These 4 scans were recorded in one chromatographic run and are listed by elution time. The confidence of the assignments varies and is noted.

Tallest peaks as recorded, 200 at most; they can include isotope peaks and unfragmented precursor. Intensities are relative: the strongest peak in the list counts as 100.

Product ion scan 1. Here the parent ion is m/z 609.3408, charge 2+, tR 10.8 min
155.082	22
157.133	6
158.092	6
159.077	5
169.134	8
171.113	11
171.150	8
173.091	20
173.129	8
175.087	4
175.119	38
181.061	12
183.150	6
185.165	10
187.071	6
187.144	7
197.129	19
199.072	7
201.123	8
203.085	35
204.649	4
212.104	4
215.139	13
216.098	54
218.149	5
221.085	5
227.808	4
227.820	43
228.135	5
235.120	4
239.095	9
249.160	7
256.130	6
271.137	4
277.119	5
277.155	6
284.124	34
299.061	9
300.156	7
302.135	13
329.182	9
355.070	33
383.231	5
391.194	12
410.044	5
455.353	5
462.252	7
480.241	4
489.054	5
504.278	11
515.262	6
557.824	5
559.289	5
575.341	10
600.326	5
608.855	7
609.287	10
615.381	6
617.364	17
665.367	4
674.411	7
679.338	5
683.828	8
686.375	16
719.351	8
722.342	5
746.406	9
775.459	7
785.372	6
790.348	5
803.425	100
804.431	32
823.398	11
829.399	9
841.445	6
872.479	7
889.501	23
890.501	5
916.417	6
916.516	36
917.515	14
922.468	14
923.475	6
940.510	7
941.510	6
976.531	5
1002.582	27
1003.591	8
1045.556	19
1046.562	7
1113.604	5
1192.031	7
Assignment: SQINTVLDSIK
Match probability: 75%
Other contenders: SQINTVIDSIK, probability 25%
Mass alone cannot separate the I and L versions.
Labelled peaks for the leading candidate: 462.25 y4 | 575.34 y5 | 674.41 y6 | 775.46 y7 | 889.50 y8 | 1002.58 y9 | 216.10 b2 | 329.18 b3 | 872.48 y8-NH3 | 1113.60 y10-NH3 | 199.07 b2-NH3 | 890.50 y8+i | 1003.59 y9+i

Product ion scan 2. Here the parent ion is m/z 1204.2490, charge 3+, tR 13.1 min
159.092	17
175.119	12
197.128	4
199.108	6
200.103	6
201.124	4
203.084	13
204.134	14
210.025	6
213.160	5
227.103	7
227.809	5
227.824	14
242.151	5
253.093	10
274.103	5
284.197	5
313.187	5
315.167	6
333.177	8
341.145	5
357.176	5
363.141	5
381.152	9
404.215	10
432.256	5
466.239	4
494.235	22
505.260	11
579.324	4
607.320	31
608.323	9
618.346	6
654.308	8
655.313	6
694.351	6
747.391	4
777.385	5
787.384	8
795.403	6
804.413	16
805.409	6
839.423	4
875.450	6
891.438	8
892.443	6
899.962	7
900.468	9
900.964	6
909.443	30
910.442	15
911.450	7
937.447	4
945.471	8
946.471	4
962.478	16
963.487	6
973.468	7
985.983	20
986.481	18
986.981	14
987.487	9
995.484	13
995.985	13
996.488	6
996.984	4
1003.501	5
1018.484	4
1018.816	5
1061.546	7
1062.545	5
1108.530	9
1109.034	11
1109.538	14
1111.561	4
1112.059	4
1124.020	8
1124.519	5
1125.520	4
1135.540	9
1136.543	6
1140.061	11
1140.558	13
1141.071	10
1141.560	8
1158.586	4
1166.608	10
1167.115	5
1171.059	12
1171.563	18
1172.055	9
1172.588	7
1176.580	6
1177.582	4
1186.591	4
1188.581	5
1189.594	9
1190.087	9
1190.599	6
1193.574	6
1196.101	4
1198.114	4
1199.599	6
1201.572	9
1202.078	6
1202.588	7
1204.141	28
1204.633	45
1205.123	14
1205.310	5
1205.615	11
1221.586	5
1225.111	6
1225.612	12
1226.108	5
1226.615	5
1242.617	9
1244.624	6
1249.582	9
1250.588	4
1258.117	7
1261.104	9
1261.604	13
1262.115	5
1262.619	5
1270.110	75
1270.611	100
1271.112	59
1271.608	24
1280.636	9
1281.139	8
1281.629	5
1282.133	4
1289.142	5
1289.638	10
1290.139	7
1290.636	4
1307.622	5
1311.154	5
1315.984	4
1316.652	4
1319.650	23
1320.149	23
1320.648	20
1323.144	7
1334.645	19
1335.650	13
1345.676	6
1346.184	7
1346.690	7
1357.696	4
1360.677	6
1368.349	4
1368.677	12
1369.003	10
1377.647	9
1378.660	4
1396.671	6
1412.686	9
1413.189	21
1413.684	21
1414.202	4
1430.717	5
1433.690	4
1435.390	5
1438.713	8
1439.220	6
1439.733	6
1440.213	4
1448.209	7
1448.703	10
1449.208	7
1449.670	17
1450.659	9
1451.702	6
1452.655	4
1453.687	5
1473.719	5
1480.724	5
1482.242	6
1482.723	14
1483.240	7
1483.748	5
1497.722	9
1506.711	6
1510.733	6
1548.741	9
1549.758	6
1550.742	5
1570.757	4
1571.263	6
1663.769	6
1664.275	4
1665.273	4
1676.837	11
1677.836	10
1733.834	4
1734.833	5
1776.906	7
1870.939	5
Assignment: ALVSTDEAWVPTPGTDGDESSLYLRPFMIASER
Match probability: 90%
Calculated monoisotopic mass: 3609.7297 Da
Error: -1.3 ppm
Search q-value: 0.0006
Labelled peaks: 175.12 y1 | 899.96 y15²⁺ | 985.98 y17²⁺ | 1171.06 y21²⁺ | 1221.59 y22²⁺ | 1270.11 y23²⁺ | 1319.65 y24²⁺ | 1412.69 y25²⁺ | 1448.21 y26²⁺ | 284.20 b3 | 787.38 b8 | 973.47 b9 | 1261.10 y23-H2O²⁺ | 945.47 a9 | 274.10 internal-GTD | 357.18 internal-TPGT | 159.09 W immonium | 900.47 y15²⁺+i | 900.96 y15²⁺+2i | 946.47 a9+i | 986.48 y17²⁺+i | 986.98 y17²⁺+2i | 987.49 y17²⁺+3i | 1171.56 y21²⁺+i | 1172.06 y21²⁺+2i | 1261.60 y23-H2O²⁺+i | 1262.12 y23-H2O²⁺+2i | 1262.62 y23-H2O²⁺+3i | 1270.61 y23²⁺+i | 1271.11 y23²⁺+2i | 1271.61 y23²⁺+3i | 1320.15 y24²⁺+i | 1320.65 y24²⁺+2i | 1413.19 y25²⁺+i | 1413.68 y25²⁺+2i | 1448.70 y26²⁺+i | 1449.21 y26²⁺+2i

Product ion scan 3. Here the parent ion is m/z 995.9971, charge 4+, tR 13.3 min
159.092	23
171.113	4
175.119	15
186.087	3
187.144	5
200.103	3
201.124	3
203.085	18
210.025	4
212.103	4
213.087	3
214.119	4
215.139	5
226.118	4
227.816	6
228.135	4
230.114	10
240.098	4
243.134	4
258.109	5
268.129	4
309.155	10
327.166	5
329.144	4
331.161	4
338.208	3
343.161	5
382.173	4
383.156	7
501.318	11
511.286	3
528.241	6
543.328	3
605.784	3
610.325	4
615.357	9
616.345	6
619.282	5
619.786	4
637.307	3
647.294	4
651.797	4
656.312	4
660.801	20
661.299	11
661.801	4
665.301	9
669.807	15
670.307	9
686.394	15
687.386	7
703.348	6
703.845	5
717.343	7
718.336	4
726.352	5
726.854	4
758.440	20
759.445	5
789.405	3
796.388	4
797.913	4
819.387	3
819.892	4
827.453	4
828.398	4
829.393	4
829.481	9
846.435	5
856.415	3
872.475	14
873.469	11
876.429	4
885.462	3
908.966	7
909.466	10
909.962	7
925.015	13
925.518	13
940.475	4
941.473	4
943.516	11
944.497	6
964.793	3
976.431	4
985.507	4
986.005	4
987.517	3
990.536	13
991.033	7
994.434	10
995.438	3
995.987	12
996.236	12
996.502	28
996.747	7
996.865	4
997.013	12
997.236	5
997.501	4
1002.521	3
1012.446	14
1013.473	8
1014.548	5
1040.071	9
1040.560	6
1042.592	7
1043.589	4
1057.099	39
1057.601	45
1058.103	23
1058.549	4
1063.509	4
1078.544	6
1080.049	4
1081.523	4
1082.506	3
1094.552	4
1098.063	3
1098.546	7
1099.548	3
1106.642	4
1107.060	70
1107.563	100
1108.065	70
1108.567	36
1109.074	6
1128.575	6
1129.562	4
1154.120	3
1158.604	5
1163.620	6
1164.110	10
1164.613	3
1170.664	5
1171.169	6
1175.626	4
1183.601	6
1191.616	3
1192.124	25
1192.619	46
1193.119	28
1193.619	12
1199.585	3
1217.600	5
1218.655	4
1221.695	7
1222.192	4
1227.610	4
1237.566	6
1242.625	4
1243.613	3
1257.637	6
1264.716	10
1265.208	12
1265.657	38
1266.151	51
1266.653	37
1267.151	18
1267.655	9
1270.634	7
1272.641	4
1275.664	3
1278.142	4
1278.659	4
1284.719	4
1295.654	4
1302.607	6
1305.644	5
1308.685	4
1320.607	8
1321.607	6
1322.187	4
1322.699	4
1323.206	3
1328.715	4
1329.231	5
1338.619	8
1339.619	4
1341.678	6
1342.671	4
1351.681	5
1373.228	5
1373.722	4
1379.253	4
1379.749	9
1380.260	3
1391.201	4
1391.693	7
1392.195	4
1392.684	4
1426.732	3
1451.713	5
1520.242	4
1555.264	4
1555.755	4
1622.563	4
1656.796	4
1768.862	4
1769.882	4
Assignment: EQAQAHPYSPGATIFGLPLADRFSPEWAAWANGVAVR
Match probability: 99%
Calculated monoisotopic mass: 3979.9758 Da
Error: -4.1 ppm
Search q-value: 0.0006
Labelled peaks: 175.12 y1 | 501.32 y5 | 615.36 y6 | 686.39 y7 | 872.48 y8 | 943.52 y9 | 1014.55 y10 | 1426.73 y13 | 908.97 y16²⁺ | 1058.55 y19²⁺ | 1107.06 y20²⁺ | 1163.62 y21²⁺ | 1192.12 y22²⁺ | 1265.66 y23²⁺ | 1322.19 y24²⁺ | 990.54 y28³⁺ | 258.11 b2 | 329.14 b3 | 528.24 b5 | 665.30 b6 | 1012.45 b9 | 1237.57 b12 | 619.28 b12²⁺ | 1338.62 b13 | 669.81 b13²⁺ | 1451.71 b14 | 726.35 b14²⁺ | 828.40 b16²⁺ | 1768.86 b17 | 1278.14 b24²⁺ | 1391.20 b26²⁺ | 1555.26 b29²⁺ | 1183.60 y11-NH3 | 1098.06 y20-H2O²⁺ | 1098.55 y20-NH3²⁺ | 240.10 b2-H2O | 647.29 b6-H2O | 1320.61 b13-H2O | 660.80 b13-H2O²⁺ | 717.34 b14-H2O²⁺ | 819.39 b16-H2O²⁺ | 876.43 b17-NH3²⁺ | 230.11 a2 | 637.31 a6 | 171.11 internal-GL | 186.09 internal-AN | 187.14 internal-TI-CO | 200.10 internal-QA | 215.14 internal-TI | 226.12 internal-PGA | 228.14 internal-GVA | 327.17 internal-PGAT | 159.09 W immonium | 619.79 b12²⁺+i | 661.30 b13-H2O²⁺+i | 661.80 b13-H2O²⁺+2i | 670.31 b13²⁺+i | 726.85 b14²⁺+i | 819.89 b16-H2O²⁺+i | 909.47 y16²⁺+i | 909.96 y16²⁺+2i | 1107.56 y20²⁺+i | 1108.07 y20²⁺+2i | 1108.57 y20²⁺+3i | 1192.62 y22²⁺+i | 1193.12 y22²⁺+2i | 1193.62 y22²⁺+3i | 1266.15 y23²⁺+i | 1266.65 y23²⁺+2i | 1267.15 y23²⁺+3i | 1321.61 b13-H2O+i | 1322.70 y24²⁺+i | 1323.21 y24²⁺+2i | 1339.62 b13+i | 1391.69 b26²⁺+i | 1392.20 b26²⁺+2i | 1555.76 b29²⁺+i

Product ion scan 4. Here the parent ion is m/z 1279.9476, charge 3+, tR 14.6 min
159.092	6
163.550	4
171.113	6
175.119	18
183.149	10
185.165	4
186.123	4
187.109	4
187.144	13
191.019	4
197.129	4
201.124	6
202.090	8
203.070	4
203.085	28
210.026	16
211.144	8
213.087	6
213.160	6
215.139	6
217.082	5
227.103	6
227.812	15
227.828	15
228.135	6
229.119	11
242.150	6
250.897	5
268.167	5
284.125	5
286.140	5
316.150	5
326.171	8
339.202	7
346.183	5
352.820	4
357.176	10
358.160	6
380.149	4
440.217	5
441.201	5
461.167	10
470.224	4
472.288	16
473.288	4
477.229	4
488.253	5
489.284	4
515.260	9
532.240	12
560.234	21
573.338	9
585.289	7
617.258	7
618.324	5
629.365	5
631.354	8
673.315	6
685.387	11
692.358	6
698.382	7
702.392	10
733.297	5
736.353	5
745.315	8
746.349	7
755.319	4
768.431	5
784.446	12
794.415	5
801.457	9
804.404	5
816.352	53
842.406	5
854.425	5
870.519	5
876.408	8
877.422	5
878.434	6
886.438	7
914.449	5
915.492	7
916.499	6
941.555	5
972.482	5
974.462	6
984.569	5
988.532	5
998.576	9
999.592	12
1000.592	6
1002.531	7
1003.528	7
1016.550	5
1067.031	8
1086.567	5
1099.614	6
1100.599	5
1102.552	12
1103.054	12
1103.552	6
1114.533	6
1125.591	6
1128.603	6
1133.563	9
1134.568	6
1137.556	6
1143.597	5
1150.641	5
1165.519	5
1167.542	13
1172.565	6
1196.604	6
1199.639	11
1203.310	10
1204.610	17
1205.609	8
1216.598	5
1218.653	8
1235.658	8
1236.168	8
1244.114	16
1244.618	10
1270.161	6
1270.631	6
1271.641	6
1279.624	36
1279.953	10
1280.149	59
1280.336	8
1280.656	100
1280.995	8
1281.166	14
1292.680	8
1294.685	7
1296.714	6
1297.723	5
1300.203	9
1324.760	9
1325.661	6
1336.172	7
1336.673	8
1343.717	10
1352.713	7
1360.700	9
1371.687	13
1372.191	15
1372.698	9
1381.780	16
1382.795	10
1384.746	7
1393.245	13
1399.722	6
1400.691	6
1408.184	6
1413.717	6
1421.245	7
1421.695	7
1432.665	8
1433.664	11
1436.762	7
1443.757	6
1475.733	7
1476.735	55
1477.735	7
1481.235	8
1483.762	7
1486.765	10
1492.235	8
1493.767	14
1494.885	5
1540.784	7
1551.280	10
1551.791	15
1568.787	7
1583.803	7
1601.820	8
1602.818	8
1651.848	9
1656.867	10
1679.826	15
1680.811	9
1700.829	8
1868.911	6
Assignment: FGLDMTVLNPNEDAVDQSLVGFDGVAMSGGDLTPLSR
Match probability: 90%
Calculated monoisotopic mass: 3836.8237 Da
Error: -0.7 ppm
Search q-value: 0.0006
Labelled peaks: 175.12 y1 | 472.29 y4 | 573.34 y5 | 801.46 y7 | 915.49 y9 | 1002.53 y10 | 1133.56 y11 | 1204.61 y12 | 1360.70 y14 | 1475.73 y15 | 1679.83 y17 | 1196.60 y24²⁺ | 1481.24 y29²⁺ | 228.14 y4-NH3²⁺ | 1102.55 y22-H2O²⁺ | 746.35 b7-H2O | 974.46 b9-NH3 | 1279.95 precursor³⁺ | 473.29 y4+i | 916.50 y9+i | 1003.53 y10+i | 1103.05 y22-H2O²⁺+i | 1103.55 y22-H2O²⁺+2i | 1134.57 y11+i | 1205.61 y12+i

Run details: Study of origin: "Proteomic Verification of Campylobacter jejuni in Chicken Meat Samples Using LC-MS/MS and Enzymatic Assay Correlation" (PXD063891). Proteins were proteolysed with trypsin. Mass spectrometer: Orbitrap Exploris 240.